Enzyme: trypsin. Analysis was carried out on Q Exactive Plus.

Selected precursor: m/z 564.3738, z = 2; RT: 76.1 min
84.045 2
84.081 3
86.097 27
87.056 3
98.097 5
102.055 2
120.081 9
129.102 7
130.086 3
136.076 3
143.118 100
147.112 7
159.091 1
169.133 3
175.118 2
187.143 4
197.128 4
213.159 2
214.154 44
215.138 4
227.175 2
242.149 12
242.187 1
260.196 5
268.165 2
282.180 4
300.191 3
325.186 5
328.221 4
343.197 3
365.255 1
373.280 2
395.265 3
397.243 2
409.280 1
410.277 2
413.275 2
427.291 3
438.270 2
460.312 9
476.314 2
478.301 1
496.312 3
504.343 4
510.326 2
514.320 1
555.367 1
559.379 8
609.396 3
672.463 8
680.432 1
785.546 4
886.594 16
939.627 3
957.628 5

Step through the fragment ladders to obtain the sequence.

Precursor at m/z 564.3738 and 2+, hence neutral mass 1126.733 Da.

y series, C-terminal residue first, counted from water plus a proton (19.018):
y1 147.112: +128.094 = K
y2 260.196: +113.084 = L/I
y3 373.280: +113.084 = L/I
y4 460.312: +87.032 = S
y5 559.379: +99.067 = V
y6 672.463: +113.084 = L/I
y7 785.546: +113.083 = L/I
y8 886.594: +101.048 = T
y9 957.628: +71.034 = A
Interval from the last y ion to the full peptide (MH+): 170.11 = L/I with the terminal +57.02

Series: b; read from: N-terminus; start: a proton (1.007):
b2 242.149: +241.142 = a gap, perhaps L/I + Q
b3 343.197: +101.048 = T

The matched peptide is [+57.0215]-LATIIVSLLK, calculated mass 1126.733 Da. The masses do not tell L from I, so that choice is not read from the ladders.

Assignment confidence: 0.85
Identified fragments:
a1: 143.118
a2: 214.154
imm L/I: 86.097
y8: 886.594
b2: 242.149
y4: 460.312
y6: 672.463
y5: 559.379
y1-H2O: 129.102
y1: 147.112
b3-H2O: 325.186
y2: 260.196
y9: 957.628
y6-NH3++: 328.221
internal TI: 215.138
y7: 785.546
internal TI-CO: 187.143
internal TI-H2O: 197.128
internal IVS-H2O: 282.180
y9-H2O: 939.627
imm K-NH3: 84.081
b3: 343.197
internal TIIV: 427.291
y1-NH3: 130.086
internal IVS: 300.191
b4-H2O: 438.270
y3: 373.280
internal IIVS: 413.275
internal IV: 213.159
internal II: 227.175
precursor-H2O++: 555.367
y2-H2O: 242.187